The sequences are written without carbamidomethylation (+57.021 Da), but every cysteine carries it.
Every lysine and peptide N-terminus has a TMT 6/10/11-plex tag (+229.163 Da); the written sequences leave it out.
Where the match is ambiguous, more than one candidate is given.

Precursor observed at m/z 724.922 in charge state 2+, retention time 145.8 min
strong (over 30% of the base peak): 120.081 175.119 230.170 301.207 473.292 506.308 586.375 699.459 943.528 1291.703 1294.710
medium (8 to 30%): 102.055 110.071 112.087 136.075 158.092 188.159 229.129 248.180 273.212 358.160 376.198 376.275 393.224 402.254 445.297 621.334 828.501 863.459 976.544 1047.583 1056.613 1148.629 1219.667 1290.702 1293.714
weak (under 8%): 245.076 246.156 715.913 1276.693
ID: ATALIEDIFAR
Reliability: almost certain
PTMs: only the fixed ones
Molecular formula: C63[13C]4H110N15[15N]O19
Calculated monoisotopic mass: 1447.8238 Da
Backbone bonds with an ion: 10 of 10
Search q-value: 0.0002
Source protein: tRNA dimethylallyltransferase (Trit1, Q80UN9)
Residues: 102-112
Protein's organism: Mus musculus
Precursor neutral mass: 1447.829 Da
Labelled peaks: y1 175.12, y2 246.16, y3 393.22, y4 506.31, y5 621.33, y7 863.46, y8 976.54, y9 1047.58, y10 1148.63, b1 301.21, b2 402.25, b3 473.29, b4 586.38, b5 699.46, b6 828.50, b7 943.53, b8 1056.61, y1-NH3 158.09, y2-NH3 229.13, y3-NH3 376.20, a1 273.21, a3 445.30, precursor-H2O++ 715.91, internal ED 245.08, internal IED 358.16, imm. E 102.06, imm. R-NH3 112.09, imm. F 120.08, cleaved tag 230.17

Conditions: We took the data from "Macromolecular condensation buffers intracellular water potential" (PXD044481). Origin (species): Mus musculus. The sample: material: primary lung fibroblasts; tmt channels: control, hypoosmotic, hyperosmotic, low temperature, high temperature (duplicates) mixed in one run. Protease: trypsin. Setup: Q Exactive, HCD.